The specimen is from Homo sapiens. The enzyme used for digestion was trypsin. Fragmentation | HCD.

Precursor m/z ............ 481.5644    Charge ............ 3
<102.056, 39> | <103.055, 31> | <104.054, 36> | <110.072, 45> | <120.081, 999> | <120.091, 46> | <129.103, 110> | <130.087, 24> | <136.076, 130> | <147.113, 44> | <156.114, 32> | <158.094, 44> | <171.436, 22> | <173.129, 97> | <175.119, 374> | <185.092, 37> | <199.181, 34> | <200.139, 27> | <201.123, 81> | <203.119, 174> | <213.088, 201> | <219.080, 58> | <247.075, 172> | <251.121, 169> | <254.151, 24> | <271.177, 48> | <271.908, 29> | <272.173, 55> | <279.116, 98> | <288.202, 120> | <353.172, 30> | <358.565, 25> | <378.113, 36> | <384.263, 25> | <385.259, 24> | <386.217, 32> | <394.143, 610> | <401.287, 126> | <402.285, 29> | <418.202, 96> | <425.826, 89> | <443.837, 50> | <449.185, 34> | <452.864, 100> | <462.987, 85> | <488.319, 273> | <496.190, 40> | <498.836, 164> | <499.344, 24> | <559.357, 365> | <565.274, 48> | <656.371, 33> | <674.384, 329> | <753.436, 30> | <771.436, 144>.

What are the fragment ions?
175.12 -> y(1) +R; 288.20 -> y(2) +I; 401.29 -> y(3) +L; 488.32 -> y(4) +S; 559.36 -> y(5) +A; 674.38 -> y(6) +D; 771.44 -> y(7) +P; 279.12 -> b(2) +FM; 394.14 -> b(3) +D; 158.09 -> y(1)-NH3; 271.18 -> y(2)-NH3; 384.26 -> y(3)-NH3; 656.37 -> y(6)-H2O; 251.12 -> a(2); 173.13 -> int SL-CO; 185.09 -> int PD-CO; 201.12 -> int SL; 213.09 -> int PD; 219.08 -> int MD-CO; 247.08 -> int MD; 378.11 -> int MDM; 104.05 -> M immonium; 120.08 -> F immonium

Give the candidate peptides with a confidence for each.
FMDMFPDASLIR (99%)

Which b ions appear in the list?
b2 and b3.

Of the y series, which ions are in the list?
y1, y2, y3, y4, y5, y6 and y7.